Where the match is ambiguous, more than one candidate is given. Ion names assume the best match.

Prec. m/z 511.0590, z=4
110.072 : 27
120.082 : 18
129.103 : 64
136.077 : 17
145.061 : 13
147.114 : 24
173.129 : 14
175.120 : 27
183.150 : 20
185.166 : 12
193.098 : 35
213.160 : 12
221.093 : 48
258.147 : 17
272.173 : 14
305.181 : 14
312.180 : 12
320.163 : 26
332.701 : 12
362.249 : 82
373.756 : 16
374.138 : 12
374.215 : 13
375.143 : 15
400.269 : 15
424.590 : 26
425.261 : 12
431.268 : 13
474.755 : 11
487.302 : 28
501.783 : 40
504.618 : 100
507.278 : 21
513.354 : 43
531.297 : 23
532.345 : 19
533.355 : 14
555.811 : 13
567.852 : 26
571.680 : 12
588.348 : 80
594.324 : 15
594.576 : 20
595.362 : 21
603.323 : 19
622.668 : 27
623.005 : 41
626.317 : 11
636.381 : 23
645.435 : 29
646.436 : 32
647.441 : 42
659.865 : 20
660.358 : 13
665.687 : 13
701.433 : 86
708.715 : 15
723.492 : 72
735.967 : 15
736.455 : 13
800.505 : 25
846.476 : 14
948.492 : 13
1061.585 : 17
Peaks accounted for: 175.120 is y1, 272.173 is y2, 400.269 is y3, 513.354 is y4, 723.492 is y6, 362.249 is y6^2, 735.967 is y14^2, 571.680 is y16^3, 595.362 is y17^3, 145.061 is b2, 258.147 is b3, 603.323 is b13^2, 659.865 is b14^2, 594.324 is b13-H2O^2, 110.072 is H immonium
Best candidate: SGLAEIGHRGGLGIPIIKPR
Chance of being right: 99%
PTMs: none
Calculated mass: 2040.1956 Da
Mass error: +5.5 ppm
Source protein: L-lactate oxidase (DEACI_0320, A0A8S0VVK2)
Neutral mass: 2040.207 Da
Order taken from the database: S1-G2, E5-I6, G7-G13, P15-I16

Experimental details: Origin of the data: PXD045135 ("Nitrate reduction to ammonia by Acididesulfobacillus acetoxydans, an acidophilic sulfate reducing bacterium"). The sample was taken from Acididesulfobacillus acetoxydans. The sample: strain: DSM 29876; material: cells; medium: anoxic basal medium with glycerol and yeast extract; time: mid-exponential phase; treatment: sulfate as electron acceptor (20 mM sulfate). Digestion was done with trypsin. MS instrument: Orbitrap Exploris 480 | fragmentation: HCD.